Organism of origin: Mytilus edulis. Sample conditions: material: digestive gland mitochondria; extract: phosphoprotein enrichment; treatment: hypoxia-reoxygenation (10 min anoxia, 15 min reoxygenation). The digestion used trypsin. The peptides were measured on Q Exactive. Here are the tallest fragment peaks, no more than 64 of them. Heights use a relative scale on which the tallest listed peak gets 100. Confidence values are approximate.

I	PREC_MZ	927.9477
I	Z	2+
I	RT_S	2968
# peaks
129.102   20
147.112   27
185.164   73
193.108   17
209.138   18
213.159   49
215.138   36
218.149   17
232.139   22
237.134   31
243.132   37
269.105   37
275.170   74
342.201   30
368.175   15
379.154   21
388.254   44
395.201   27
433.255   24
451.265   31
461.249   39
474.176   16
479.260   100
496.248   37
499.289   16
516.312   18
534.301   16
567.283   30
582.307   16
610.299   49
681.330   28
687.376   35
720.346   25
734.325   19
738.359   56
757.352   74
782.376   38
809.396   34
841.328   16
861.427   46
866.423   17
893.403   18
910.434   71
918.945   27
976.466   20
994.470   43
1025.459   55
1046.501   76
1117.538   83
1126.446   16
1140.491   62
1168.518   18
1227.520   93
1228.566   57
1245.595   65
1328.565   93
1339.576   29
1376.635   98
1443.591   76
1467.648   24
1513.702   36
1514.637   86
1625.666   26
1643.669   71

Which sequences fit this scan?
  EIVHMQAGQC[Propionamide]GNQIGAK (0.90)

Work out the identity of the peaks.
y1 +K (147.112); y2 +A (218.149); y3 +G (275.170); y4 +I (388.254); y5 +Q (516.312); y7 +GN (687.376); y8 +C[Propionamide] (861.427); y10 +GQ (1046.501); y11 +A (1117.538); y12 +Q (1245.595); y13 +M (1376.635); y14 +H (1513.702); y14 2+ (757.352); b2 +EI (243.132); b3 +V (342.201); b4 +H (479.260); b5 +M (610.299); b6 +Q (738.359); b7 +A (809.396); b8 +G (866.423); b9 +Q (994.470); b10 +C[Propionamide] (1168.518); b12 +GN (1339.576); b13 +Q (1467.648); b13 2+ (734.325); y1-H2O (129.102); y5-NH3 (499.289); y12-NH3 (1228.566); b4-H2O (461.249); b6-H2O (720.346); b9-H2O (976.466); a2 (215.138); a4 (451.265); a5 (582.307); precursor-H2O 2+ (918.945); int. IV-CO (185.164); int. VH-CO (209.138); int. IV (213.159); int. VH (237.134); int. HM (269.105); int. VHM (368.175); int. QC[Propionamide]GN (474.176)

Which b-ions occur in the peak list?
b2, b3, b4, b5, b6, b7, b8, b9, b10, b12 and b13.

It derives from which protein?
Tubulin beta chain (MEDL_24662, A0A8S3RV42), residues 3 to 19 (shared; other genes: 3).